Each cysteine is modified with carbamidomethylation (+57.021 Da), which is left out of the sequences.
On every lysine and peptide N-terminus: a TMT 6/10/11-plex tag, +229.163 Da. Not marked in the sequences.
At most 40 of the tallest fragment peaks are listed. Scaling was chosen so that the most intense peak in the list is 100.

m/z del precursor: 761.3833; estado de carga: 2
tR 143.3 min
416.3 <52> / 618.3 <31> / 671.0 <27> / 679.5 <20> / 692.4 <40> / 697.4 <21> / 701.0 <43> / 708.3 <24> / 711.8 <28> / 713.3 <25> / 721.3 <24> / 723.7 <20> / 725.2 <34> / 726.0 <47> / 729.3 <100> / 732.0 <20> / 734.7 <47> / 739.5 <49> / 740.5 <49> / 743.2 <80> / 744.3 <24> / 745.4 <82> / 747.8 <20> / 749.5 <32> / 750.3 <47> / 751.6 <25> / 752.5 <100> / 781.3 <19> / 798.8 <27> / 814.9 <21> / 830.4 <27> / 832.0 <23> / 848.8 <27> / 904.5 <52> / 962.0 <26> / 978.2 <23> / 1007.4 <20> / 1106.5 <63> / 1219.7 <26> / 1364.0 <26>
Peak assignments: y5 692.4, y7 +WE 1007.4, y8 +V 1106.5, b2 +AD 416.3, b5 +VWE 830.4, b8 +NFQ 1219.7, prec-18^2+ 752.5
Peptide: ADVWENFQQR - near certain
Modified residues: only the fixed ones
Chemical formula: C65[13C]4H101N18[15N]O20
Precursor error: -3.6 ppm
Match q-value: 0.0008
Species: Rattus norvegicus
Observed mass: 1520.752 Da
Order taken from the database: A1-D2, W4-E5, N6-Q8, Q9-R10

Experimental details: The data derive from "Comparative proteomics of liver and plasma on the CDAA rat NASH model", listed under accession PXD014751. The sample was prepared from Rattus norvegicus. The protease used was trypsin. Setup: Orbitrap Fusion Lumos, CID. Fragments were measured at unit resolution, so match them within 0.5 m/z.